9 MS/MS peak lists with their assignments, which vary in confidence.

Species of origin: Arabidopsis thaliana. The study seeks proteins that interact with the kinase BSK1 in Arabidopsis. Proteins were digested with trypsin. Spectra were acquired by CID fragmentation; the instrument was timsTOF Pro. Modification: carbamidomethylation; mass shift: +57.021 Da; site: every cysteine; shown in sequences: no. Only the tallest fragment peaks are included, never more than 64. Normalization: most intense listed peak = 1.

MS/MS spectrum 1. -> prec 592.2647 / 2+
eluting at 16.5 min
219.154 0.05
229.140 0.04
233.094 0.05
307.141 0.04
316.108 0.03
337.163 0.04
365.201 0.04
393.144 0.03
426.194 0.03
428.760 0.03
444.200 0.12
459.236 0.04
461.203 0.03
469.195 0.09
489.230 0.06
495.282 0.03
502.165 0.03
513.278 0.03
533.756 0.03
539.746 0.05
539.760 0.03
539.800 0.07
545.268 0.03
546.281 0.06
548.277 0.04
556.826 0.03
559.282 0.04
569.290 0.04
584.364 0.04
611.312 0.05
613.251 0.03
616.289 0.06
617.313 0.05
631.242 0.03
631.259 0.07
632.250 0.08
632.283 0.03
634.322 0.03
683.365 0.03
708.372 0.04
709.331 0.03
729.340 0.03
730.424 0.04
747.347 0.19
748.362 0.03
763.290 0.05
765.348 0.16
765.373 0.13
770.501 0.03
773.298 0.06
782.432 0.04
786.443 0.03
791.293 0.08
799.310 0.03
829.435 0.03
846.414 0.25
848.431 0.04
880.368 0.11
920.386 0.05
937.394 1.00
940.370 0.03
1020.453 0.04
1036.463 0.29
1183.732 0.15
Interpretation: FVGDGYTHCK
Est. probability: 0.99
Competing matches: none
Calculated monoisotopic mass: 1182.5128 Da
Assignments: 307.141 (y2+), 444.200 (y3+), 765.348 (y6+), 880.368 (y7+), 937.394 (y8+), 469.195 (y8++), 1036.463 (y9+), 426.194 (y3-H2O+), 219.154 (a2+), 393.144 (GDGY internal)

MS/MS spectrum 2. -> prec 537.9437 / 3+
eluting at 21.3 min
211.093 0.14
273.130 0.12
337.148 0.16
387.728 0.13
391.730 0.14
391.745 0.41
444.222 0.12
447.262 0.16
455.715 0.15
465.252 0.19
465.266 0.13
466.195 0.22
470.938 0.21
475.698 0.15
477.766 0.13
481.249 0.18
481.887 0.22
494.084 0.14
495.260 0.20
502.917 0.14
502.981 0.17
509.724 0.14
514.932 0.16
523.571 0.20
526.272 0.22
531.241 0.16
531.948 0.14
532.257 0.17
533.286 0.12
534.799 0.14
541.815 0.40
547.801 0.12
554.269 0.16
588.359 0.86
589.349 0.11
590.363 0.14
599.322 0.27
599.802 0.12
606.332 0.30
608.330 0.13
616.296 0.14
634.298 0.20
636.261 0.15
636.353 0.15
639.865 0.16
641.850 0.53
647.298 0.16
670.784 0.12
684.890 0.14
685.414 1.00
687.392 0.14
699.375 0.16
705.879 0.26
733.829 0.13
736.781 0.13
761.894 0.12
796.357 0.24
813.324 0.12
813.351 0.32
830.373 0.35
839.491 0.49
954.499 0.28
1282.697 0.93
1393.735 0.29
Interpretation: SNQAEKDGPPNISVR
Est. probability: 0.90
Competing matches: none
Calculated monoisotopic mass: 1610.8012 Da
Assignments: 588.359 (y5+), 685.414 (y6+), 391.730 (y7++), 839.491 (y8+), 954.499 (y9+), 477.766 (y9++), 541.815 (y10++), 606.332 (y11++), 1282.697 (y12+), 641.850 (y12++), 705.879 (y13++), 830.373 (b8+), 533.286 (y10-NH3++), 1393.735 (y13-NH3+), 813.351 (b8-NH3+), 531.948 (precursor-H2O+++), 532.257 (precursor-NH3+++)

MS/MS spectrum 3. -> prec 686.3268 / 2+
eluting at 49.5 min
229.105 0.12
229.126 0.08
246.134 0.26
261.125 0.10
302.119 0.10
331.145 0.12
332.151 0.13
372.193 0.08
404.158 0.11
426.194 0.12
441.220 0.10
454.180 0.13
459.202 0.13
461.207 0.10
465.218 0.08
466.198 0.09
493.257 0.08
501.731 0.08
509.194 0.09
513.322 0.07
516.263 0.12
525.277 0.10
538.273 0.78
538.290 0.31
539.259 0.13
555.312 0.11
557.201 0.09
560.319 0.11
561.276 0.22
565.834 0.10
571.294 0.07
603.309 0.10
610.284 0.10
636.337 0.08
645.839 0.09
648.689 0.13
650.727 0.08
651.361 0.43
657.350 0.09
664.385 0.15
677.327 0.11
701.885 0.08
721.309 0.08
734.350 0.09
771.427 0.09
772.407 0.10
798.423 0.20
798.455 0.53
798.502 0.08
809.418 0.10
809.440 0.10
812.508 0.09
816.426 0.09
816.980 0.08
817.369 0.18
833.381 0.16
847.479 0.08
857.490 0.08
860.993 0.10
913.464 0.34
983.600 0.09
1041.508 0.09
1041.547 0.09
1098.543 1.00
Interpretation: CLGQDFLPYMK
Est. probability: 0.99
Competing matches: none
Calculated monoisotopic mass: 1370.6363 Da
Assignments: 441.220 (y3+), 538.273 (y4+), 651.361 (y5+), 798.423 (y6+), 913.464 (y7+), 1041.508 (y8+), 1098.543 (y9+), 331.145 (b3+), 459.202 (b4+), 721.309 (b6+), 261.125 (y2-NH3+), 557.201 (b5-NH3+), 817.369 (b7-NH3+), 677.327 (precursor-H2O++)

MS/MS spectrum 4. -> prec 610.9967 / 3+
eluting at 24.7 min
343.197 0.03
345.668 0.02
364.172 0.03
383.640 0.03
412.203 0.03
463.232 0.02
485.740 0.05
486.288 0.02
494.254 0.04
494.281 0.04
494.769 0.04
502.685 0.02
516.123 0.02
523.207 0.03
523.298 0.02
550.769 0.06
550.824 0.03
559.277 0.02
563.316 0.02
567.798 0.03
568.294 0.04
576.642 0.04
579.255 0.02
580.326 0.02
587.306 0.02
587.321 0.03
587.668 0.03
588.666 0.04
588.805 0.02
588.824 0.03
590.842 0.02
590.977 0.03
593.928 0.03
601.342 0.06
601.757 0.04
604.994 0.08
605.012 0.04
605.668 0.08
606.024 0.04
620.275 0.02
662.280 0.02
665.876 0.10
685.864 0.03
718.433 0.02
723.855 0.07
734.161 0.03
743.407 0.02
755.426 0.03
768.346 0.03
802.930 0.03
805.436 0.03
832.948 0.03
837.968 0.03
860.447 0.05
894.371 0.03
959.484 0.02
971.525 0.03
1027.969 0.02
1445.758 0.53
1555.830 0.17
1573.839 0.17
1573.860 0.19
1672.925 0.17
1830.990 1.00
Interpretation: ASVKDETLSQRIEQAR
Est. probability: 0.90
Competing matches: none
Calculated monoisotopic mass: 1829.9595 Da
Assignments: 601.342 (y10++), 1445.758 (y12+), 1573.839 (y13+), 1672.925 (y14+), 755.426 (y6-NH3+), 1555.830 (y13-H2O+), 604.994 (precursor-H2O+++), 343.197 (VKD internal)

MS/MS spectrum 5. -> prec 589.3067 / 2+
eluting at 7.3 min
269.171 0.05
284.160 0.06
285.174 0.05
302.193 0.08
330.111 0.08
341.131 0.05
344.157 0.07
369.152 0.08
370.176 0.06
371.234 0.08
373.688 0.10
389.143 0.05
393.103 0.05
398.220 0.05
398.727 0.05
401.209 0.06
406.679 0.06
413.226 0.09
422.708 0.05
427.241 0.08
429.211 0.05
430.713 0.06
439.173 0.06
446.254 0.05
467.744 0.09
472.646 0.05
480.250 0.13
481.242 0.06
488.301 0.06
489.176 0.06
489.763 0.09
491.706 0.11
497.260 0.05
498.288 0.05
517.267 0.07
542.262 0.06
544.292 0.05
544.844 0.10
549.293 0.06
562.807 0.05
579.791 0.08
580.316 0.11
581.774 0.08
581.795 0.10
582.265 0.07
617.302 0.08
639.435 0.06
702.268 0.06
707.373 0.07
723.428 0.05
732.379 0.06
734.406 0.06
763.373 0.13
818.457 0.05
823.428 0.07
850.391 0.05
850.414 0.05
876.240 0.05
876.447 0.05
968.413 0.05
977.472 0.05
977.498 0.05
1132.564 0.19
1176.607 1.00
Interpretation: TVTIEHQGHR
Est. probability: 0.90
Competing matches: none
Calculated monoisotopic mass: 1176.6000 Da
Assignments: 497.260 (y4+), 763.373 (y6+), 876.447 (y7+), 977.498 (y8+), 617.302 (y5-NH3+), 480.250 (y8-H2O++), 284.160 (b3-H2O+)

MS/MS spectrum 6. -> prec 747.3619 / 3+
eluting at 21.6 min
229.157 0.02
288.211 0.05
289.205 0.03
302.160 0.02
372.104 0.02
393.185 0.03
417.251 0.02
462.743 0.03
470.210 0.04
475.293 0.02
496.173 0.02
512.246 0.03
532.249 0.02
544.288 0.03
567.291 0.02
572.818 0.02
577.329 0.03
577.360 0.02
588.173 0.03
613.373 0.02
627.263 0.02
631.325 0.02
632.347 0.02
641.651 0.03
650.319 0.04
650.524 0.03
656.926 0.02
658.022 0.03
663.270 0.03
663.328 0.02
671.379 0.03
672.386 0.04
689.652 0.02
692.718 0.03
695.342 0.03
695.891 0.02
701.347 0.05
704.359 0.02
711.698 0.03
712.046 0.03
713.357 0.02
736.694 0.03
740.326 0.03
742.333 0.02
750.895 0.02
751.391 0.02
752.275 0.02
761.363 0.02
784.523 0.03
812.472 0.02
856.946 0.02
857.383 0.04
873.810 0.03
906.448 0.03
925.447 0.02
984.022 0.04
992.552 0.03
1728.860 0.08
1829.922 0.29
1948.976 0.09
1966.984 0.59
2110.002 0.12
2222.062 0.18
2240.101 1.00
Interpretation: ICHTNNCPVGVASQREELR
Est. probability: 0.90
Competing matches: none
Calculated monoisotopic mass: 2239.0586 Da
Assignments: 288.211 (y2+), 417.251 (y3+), 572.818 (y10++), 750.895 (y13++), 1728.860 (y15+), 1829.922 (y16+), 1966.984 (y17+), 740.326 (b6+), 906.448 (y16-H2O++), 1948.976 (y17-H2O+), 2110.002 (y18-NH3+), 2240.101 (precursor+), 751.391 (y13++ isotope)

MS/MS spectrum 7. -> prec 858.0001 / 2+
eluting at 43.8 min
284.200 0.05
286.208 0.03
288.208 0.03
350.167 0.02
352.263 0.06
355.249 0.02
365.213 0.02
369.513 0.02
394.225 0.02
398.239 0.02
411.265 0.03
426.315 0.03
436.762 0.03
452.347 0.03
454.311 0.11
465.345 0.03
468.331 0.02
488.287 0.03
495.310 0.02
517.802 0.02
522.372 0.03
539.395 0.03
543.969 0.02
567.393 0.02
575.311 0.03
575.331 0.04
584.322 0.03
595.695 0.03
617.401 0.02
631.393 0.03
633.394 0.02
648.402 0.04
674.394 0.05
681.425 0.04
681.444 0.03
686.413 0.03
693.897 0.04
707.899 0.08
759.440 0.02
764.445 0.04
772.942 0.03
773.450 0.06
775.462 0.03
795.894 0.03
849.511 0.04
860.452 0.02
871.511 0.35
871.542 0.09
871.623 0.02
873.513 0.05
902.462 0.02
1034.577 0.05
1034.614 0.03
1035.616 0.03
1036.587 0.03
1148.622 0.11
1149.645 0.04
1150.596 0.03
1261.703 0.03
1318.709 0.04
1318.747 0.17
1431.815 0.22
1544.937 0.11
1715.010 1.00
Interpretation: AVLIGINYPGTKAELR
Est. probability: 0.99
Competing matches: none
Calculated monoisotopic mass: 1713.9778 Da
Assignments: 288.208 (y2+), 488.287 (y4+), 871.511 (y8+), 1034.577 (y9+), 1148.622 (y10+), 1261.703 (y11+), 1318.709 (y12+), 1431.815 (y13+), 772.942 (y14++), 284.200 (b3+), 454.311 (b5+), 567.393 (b6+), 681.444 (b7+), 707.899 (y13-NH3++), 764.445 (y14-NH3++), 426.315 (a5+), 539.395 (a6+), 1715.010 (precursor+)

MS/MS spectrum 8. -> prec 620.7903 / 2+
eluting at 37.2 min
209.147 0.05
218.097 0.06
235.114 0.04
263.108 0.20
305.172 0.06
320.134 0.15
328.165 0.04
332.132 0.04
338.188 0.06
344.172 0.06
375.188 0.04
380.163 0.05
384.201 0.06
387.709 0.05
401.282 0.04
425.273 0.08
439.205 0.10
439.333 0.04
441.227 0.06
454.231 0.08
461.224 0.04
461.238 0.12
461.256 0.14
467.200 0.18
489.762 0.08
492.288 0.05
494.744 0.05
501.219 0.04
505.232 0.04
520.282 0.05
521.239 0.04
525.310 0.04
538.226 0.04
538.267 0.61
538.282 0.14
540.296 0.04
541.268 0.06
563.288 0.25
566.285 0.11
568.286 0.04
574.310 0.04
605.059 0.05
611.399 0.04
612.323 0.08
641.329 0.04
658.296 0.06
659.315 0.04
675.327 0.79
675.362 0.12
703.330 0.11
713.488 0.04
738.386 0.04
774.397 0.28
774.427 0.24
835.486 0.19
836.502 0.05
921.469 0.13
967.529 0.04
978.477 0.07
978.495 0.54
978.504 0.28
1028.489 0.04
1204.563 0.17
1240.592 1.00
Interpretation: DFGFVHYAER
Est. probability: 0.99
Competing matches: none
Calculated monoisotopic mass: 1239.5673 Da
Assignments: 538.267 (y4+), 675.327 (y5+), 774.397 (y6+), 387.709 (y6++), 921.469 (y7+), 461.238 (y7++), 978.477 (y8+), 563.288 (y9++), 263.108 (b2+), 320.134 (b3+), 467.200 (b4+), 703.330 (b6+), 521.239 (y4-NH3+), 658.296 (y5-NH3+), 235.114 (a2+), 439.205 (a4+), 1240.592 (precursor+), 441.227 (GFVH internal), 501.219 (HYAE internal)

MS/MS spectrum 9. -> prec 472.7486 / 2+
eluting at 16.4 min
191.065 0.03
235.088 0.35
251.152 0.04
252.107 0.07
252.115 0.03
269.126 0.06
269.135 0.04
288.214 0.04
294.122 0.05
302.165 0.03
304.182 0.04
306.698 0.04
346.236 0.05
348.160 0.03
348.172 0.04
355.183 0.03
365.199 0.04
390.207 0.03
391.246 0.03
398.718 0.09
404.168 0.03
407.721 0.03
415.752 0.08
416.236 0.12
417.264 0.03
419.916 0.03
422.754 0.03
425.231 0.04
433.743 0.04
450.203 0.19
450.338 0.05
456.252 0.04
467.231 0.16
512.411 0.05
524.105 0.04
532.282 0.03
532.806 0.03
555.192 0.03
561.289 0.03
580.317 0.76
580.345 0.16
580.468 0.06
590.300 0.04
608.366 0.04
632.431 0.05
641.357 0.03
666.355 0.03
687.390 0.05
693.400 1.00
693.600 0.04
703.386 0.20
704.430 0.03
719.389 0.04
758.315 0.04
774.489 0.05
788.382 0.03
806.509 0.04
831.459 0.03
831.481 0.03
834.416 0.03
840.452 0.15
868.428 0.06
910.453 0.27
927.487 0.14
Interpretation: NHLLYER
Est. probability: 0.80
Competing matches: none
Assignments: 467.231 (y3+), 580.317 (y4+), 693.400 (y5+), 252.115 (b2+), 365.199 (b3+), 641.357 (b5+), 450.203 (y3-NH3+), 235.088 (b2-NH3+), 348.172 (b3-NH3+), 251.152 (HL internal)